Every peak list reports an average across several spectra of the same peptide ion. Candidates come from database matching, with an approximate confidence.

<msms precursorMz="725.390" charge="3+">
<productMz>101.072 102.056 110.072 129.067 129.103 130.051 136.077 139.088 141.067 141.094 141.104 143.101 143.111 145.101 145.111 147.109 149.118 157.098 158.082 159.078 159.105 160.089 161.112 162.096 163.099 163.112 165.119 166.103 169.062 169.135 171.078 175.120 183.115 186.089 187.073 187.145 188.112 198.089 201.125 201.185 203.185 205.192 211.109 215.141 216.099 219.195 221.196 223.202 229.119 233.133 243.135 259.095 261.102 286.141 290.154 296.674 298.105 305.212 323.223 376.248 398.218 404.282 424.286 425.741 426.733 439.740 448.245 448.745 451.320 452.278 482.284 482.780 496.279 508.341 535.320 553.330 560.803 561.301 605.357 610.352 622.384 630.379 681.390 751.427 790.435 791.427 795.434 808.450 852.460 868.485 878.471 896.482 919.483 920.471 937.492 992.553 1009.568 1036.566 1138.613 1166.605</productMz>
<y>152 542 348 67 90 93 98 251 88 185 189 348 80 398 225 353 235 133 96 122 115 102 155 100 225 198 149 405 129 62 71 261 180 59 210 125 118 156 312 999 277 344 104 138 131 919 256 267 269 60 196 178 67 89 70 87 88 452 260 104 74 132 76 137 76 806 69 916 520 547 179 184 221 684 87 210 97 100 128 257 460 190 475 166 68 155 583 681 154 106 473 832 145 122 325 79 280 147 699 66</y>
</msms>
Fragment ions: 451.32 = y1+; 508.34 = y2+; 622.38 = y3+; 751.43 = y4+; 808.45 = y5+; 937.49 = y6+; 1036.57 = y7+; 452.28 = b1+; 553.33 = b2+; 610.35 = b3+; 681.39 = b4+; 795.43 = b5+; 896.48 = b6+; 1009.57 = b7+; 1138.61 = b8+; 605.36 = y3-NH3+; 790.44 = y5-H2O+; 791.43 = y5-NH3+; 919.48 = y6-H2O+; 920.47 = y6-NH3+; 535.32 = b2-H2O+; 878.47 = b6-H2O+; 424.29 = a1+; 868.49 = a6+; 286.14 = int(VEG); 102.06 = imm(E); 305.21 = intact tag
Suggested sequence: [+304.2054]-FTGANTLEVEGENGK[+304.2054]
Match confidence: 99%
Modifications: an iTRAQ 8-plex tag on the N-terminus and an iTRAQ 8-plex tag on K15
Formula: C80[13C]14H152N24[15N]2O32
Calculated monoisotopic mass: 2173.1476 Da
Backbone bonds with an ion: 14 of 14
Source protein: Dihydrolipoyl dehydrogenase (lpdA, P0A9P0)
Species: Escherichia coli
Stretches of unproven order: none

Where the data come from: Sample from Escherichia coli. Fragmentation mode: HCD.